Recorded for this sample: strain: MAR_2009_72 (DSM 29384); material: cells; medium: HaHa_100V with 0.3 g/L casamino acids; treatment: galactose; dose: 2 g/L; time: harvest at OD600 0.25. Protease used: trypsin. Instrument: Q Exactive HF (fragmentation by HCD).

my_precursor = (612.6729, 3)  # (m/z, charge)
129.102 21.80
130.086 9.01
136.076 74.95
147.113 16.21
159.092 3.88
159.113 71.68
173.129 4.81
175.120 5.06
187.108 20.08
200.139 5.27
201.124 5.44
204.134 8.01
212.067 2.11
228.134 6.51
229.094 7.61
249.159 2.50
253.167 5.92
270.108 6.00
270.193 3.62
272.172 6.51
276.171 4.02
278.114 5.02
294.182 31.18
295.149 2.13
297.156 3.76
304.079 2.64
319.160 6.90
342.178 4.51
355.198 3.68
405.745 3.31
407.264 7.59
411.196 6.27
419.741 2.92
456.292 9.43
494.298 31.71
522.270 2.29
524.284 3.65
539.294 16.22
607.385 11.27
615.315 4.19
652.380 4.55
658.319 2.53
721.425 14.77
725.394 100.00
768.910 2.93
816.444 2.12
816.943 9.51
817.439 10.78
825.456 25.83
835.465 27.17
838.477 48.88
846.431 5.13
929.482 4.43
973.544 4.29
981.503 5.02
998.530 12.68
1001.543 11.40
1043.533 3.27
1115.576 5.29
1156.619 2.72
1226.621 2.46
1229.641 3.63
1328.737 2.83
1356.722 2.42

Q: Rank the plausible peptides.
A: SVLRPGDIYNNISIFK
ID confidence: firm

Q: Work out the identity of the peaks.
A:
y1 +K 147.113
y2 +F 294.182
y3 +I 407.264
y3++ 204.134
y4 +S 494.298
y5 +I 607.385
y6 +N 721.425
y7 +N 835.465
y8 +Y 998.530
y13++ 768.910
y14++ +L 825.456
b2 +SV 187.108
b4 +LR 456.292
b7 +PGD 725.394
b8 +I 838.477
b8++ 419.741
b9 +Y 1001.543
b10 +N 1115.576
b11 +N 1229.641
b11++ 615.315
y1-H2O 129.102
y1-NH3 130.086
y2-H2O 276.171
y8-NH3 981.503
y14-H2O++ 816.444
y14-NH3++ 816.943
a2 159.113
a9 973.544
internal-IS-CO 173.129
internal-NI-CO 200.139
internal-IS 201.124
internal-NI 228.134
internal-NN 229.094
internal-PGD 270.108
internal-LR 270.193
internal-YN 278.114
internal-NNI 342.178
imm(Y) 136.076
y14-NH3++ isotope 817.439

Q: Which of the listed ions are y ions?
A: y1, y2, y3, y4, y5, y6, y7, y8, y13 and y14.

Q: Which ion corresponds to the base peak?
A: Ion: b7. m/z: 725.394. Corresponds to the first 7 residues (SVLRPGD), charge 1+.

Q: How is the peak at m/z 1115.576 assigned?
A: m/z 1115.576 represents b10, namely the first 10 residues (SVLRPGDIYN), charge 1+.